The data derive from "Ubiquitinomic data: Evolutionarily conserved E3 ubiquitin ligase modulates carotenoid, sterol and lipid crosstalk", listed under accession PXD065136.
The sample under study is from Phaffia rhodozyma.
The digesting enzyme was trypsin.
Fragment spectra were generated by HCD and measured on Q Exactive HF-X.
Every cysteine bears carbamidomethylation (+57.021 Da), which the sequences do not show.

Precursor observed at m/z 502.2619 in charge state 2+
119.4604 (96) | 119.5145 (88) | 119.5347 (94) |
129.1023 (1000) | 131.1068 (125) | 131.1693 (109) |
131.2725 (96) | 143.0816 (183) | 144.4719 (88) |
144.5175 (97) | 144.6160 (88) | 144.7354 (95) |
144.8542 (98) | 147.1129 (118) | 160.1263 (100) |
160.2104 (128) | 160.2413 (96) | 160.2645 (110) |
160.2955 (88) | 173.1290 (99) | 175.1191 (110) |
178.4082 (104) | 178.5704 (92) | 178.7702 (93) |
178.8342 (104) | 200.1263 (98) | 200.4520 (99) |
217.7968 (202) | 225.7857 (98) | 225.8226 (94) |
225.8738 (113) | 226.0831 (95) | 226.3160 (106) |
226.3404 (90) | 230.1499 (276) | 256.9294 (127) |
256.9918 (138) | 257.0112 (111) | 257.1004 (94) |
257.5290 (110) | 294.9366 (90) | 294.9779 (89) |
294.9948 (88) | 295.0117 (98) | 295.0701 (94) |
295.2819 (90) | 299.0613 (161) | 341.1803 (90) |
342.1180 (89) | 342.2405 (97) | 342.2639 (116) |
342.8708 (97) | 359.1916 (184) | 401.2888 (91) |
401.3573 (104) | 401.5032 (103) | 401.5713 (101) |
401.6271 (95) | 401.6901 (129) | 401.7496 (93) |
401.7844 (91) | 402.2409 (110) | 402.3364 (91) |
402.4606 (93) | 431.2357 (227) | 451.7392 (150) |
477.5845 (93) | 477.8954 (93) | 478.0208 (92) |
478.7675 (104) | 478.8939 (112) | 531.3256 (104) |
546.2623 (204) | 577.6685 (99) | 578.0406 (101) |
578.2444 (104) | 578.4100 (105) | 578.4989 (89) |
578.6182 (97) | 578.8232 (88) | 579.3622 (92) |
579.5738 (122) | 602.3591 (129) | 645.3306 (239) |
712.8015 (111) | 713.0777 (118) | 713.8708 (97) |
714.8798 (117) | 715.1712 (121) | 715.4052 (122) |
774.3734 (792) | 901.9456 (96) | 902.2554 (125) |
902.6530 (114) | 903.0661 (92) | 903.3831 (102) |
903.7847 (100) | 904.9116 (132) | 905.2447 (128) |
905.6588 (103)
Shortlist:
  TKEVDQQR | very strong, 99%
Chemical formula: C40H70N14O16 | Calculated mass: 1002.5094 Da | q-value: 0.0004 | Stretches of unproven order: none
Assigned peaks:
175.12: y1
230.15: b2
341.18: b3-H2O
359.19: b3
431.24: y3
451.74: y7^2
546.26: y4
645.33: y5
774.37: y6